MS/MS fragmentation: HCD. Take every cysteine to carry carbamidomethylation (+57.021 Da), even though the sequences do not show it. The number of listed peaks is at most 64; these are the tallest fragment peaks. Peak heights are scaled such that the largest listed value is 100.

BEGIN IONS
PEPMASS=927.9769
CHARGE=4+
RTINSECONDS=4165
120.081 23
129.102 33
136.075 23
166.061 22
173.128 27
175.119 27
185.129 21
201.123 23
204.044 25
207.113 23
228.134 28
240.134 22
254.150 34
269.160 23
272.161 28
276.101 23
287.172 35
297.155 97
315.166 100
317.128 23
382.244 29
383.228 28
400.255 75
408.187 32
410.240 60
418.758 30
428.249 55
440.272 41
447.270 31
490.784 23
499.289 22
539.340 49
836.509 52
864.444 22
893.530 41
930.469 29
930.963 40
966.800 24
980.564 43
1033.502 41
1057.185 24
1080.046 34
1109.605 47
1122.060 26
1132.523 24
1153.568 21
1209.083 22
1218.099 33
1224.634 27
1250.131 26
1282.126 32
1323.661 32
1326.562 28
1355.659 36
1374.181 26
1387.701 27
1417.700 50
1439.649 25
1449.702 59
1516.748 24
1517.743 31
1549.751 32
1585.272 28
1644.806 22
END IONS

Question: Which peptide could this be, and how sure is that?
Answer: IGGSILASLSTFQQM[+15.9949]WISKQEYDESGPSIVHRK
Confidence: secure
Other possibilities: none

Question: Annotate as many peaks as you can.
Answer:
* 315.166 = b4
* 297.155 = b4-H2O
* 400.255 = a5
* 410.240 = b5-H2O
* 428.249 = b5
* 836.509 = y7
* 539.340 = y4
* 1109.605 = y10
* 980.564 = y9
* 440.272 = y3
* 893.530 = y8
* 930.963 = y16++ M+1
* 287.172 = a4
* 254.150 = internal LAS-H2O
* 1080.046 = y18++
* 129.102 = y1-H2O
* 1517.743 = y13 M+1
* 447.270 = y8++
* 418.758 = y7++
* 930.469 = y16++
* 272.161 = internal LAS
* 228.134 = b3
* 1224.634 = y11
* 1387.701 = y12
* 173.128 = internal SI-CO
* 1516.748 = y13
* 490.784 = y9++
* 136.075 = Imm-Y
* 201.123 = internal SI
* 120.081 = Imm-F
* 276.101 = internal QM[+15.9949]
* 1209.083 = y20-NH3++
* 1644.806 = y14
* 185.129 = internal LA
* 1153.568 = y19++

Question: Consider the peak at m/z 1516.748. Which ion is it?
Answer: What appears at m/z 1516.748 is y13, namely the last 13 residues (EYDESGPSIVHRK), charge 1+.

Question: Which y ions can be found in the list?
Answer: y3, y4, y7, y8, y9, y10, y11, y12, y13, y14, y16, y18 and y19.

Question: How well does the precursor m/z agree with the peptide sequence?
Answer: Theory gives m/z 927.9727; the error is then +4.5 ppm.